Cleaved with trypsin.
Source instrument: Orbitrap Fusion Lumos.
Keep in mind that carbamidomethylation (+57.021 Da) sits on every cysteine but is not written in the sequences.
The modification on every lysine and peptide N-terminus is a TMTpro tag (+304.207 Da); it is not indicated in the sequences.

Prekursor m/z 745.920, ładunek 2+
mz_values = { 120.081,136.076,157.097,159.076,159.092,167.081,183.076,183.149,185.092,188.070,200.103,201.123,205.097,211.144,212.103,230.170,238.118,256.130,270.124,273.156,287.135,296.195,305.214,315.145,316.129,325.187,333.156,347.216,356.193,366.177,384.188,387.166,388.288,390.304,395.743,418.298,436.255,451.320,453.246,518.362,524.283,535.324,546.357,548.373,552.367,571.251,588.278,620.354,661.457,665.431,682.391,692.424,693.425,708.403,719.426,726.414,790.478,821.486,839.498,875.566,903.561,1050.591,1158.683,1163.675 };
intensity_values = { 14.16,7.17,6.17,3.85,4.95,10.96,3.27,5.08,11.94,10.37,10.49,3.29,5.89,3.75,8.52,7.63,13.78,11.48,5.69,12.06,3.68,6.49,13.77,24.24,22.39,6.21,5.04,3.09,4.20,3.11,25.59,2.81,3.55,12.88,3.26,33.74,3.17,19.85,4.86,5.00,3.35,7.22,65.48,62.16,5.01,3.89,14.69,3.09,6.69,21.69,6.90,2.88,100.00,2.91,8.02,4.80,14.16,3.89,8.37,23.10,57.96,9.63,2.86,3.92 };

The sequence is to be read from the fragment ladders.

At charge 2+, a precursor m/z of 745.920 gives a neutral mass of 1489.825 Da.

From the C-terminus, the y series, with water plus one proton (19.018) as its origin:
y1 205.097: +186.079 = W
y2 333.156: +128.059 = Q
y? 588.278: +255.122 = residues not identified by this step
The gap from the last y ion to the whole peptide (MH+) is 902.55, which corresponds to residues not identified by this step

b ions read from the N-terminal end; the starting point is a proton (1.007):
b1 418.298: +417.291 = L/I with the terminal +304.21
b2 546.357: +128.059 = Q
b3 693.425: +147.068 = F
b4 790.478: +97.053 = P
b5 903.561: +113.083 = L/I
b? 1158.683: +255.122 = residues not identified by this step
Mass difference, last b ion to MH+ minus H2O: 314.14 = a gap, perhaps Q + W

What the steps support is LQFPL[gap 255.122]QW; they leave the rest open. Any L could be I.

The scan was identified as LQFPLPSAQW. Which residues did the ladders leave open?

255.122: PSA, 255.122 by calculation
Total: 1489.825 Da calculated, 1489.825 Da from the precursor.

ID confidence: very high, 99%
Peaks accounted for:
| m/z | ion |
|---|---|
| 120.08 | F immonium |
| 157.10 | int. PS-CO |
| 159.08 | int. SA |
| 159.09 | W immonium |
| 167.08 | int. PS-H2O |
| 183.15 | int. PL-CO |
| 185.09 | int. PS |
| 200.10 | int. AQ |
| 205.10 | y(1) |
| 211.14 | int. PL |
| 238.12 | int. PSA-H2O |
| 256.13 | int. PSA |
| 287.14 | int. SAQ |
| 305.21 | cleaved tag |
| 315.15 | y(2)-H2O |
| 316.13 | y(2)-NH3 |
| 333.16 | y(2) |
| 384.19 | int. PSAQ |
| 387.17 | y(3)-NH3 |
| 390.30 | a(1) |
| 418.30 | b(1) |
| 518.36 | a(2) |
| 546.36 | b(2) |
| 571.25 | y(5)-NH3 |
| 588.28 | y(5) |
| 665.43 | a(3) |
| 693.43 | b(3) |
| 790.48 | b(4) |
| 875.57 | a(5) |
| 903.56 | b(5) |
| 1158.68 | b(8) |